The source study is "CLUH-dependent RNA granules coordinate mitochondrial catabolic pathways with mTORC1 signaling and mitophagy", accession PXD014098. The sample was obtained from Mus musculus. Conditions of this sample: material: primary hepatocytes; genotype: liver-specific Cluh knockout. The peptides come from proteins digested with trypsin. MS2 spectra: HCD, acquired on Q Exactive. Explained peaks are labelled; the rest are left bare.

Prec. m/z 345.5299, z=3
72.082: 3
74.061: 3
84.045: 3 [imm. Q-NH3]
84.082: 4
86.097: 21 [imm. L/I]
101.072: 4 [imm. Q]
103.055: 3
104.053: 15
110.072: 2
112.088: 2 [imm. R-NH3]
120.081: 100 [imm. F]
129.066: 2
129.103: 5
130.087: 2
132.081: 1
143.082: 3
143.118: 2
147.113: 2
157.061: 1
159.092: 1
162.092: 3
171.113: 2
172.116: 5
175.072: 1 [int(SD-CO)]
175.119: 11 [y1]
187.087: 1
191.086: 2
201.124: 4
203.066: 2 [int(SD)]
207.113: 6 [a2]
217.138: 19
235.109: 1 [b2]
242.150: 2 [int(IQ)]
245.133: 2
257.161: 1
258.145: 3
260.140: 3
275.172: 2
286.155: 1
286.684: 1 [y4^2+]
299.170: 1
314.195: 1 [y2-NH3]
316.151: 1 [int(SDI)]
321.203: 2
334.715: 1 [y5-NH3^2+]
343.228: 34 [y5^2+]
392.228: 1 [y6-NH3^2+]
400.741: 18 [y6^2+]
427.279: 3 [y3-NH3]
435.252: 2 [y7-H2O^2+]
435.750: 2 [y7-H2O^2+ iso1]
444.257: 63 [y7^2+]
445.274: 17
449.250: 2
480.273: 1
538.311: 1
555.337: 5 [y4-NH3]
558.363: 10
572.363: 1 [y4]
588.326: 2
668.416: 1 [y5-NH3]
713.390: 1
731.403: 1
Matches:
1. FSDIQIRR (confidence 99%)
Protein match: C-1-tetrahydrofolate synthase, cytoplasmic (Mthfd1, Q922D8) | Taxon: Mus musculus | Observed mass: 1033.568 Da